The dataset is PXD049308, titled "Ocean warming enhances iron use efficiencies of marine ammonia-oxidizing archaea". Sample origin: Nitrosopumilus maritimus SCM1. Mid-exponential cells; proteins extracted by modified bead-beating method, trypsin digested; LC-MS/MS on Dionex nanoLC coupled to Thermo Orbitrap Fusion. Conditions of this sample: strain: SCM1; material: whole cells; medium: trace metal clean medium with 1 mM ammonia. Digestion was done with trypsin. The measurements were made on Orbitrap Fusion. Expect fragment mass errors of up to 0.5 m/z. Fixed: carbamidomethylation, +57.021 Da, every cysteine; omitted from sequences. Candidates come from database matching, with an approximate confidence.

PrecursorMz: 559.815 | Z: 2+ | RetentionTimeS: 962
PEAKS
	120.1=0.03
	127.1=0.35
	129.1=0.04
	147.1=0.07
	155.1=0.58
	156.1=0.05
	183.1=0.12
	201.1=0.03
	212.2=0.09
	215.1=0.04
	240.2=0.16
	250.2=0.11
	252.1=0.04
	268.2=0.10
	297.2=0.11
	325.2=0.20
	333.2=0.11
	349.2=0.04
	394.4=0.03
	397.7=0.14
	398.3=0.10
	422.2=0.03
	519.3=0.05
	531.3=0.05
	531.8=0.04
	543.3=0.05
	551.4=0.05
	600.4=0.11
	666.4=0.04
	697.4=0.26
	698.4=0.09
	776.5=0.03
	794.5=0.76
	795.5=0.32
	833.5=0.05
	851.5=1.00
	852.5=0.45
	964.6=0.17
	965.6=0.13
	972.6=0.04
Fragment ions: 147.1 (y1 +K) | 333.2 (y3 +GE) | 543.3 (y5 +PI) | 600.4 (y6 +G) | 697.4 (y7 +P) | 349.2 (y7^2) | 794.5 (y8 +P) | 397.7 (y8^2) | 851.5 (y9 +G) | 964.6 (y10 +I) | 531.3 (y11^2 +P) | 155.1 (b2 +GP) | 268.2 (b3 +I) | 325.2 (b4 +G) | 422.2 (b5 +P) | 519.3 (b6 +P) | 972.6 (b11) | 129.1 (y1-18) | 776.5 (y8-18) | 833.5 (y9-18) | 250.2 (b3-18) | 127.1 (a2) | 240.2 (a3) | 297.2 (a4) | 394.4 (a5) | 698.4 (y7 iso1) | 795.5 (y8 iso1) | 852.5 (y9 iso1) | 965.6 (y10 iso1)
Interpretation: GPIGPPGPIGEK
Confidence: confident, 99%
Modifications: none | Elemental formula: C51H83N13O15 | Share of listed intensity explained: 90% | Backbone bonds with an ion: 9 of 11 | From protein: Collagen triple helix repeat (Nmar_0682, A9A489) | Residues: 359-370 | Residues whose order the peaks leave open: P8-I9, G10-E11